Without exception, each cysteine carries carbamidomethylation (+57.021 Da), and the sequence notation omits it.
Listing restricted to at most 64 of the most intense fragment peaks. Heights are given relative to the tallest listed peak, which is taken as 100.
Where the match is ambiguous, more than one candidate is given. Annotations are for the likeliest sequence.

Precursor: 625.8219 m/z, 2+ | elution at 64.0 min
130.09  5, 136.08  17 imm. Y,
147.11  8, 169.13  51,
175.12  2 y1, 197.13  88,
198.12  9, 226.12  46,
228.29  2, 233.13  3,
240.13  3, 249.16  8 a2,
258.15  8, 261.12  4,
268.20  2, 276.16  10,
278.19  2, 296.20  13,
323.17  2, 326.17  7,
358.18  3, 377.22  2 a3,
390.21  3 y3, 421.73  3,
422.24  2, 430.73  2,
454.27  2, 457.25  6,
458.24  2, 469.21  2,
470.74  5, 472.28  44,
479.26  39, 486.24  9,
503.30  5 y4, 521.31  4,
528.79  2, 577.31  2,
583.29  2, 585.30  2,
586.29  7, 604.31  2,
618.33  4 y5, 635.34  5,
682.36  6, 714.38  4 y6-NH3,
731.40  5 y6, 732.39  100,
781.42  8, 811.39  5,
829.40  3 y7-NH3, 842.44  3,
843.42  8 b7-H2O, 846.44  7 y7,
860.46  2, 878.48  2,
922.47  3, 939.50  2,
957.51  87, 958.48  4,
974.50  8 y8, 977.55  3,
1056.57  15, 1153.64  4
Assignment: IYQDLDLTNR
Confidence: highly likely, 90%
Mods: none; Formula: C54H87N15O19; Matched intensity: 10%; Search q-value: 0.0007; Precursor neutral mass: 1249.629 Da

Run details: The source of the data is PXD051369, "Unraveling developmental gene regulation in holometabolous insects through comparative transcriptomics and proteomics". The specimen is from Bombyx mori. Conditions of this sample: material: whole animal; time: pupa, day 3 post-pupation; stage: pupa. Proteolytic enzyme: trypsin. How were the spectra acquired? On Orbitrap Exploris 480, using HCD.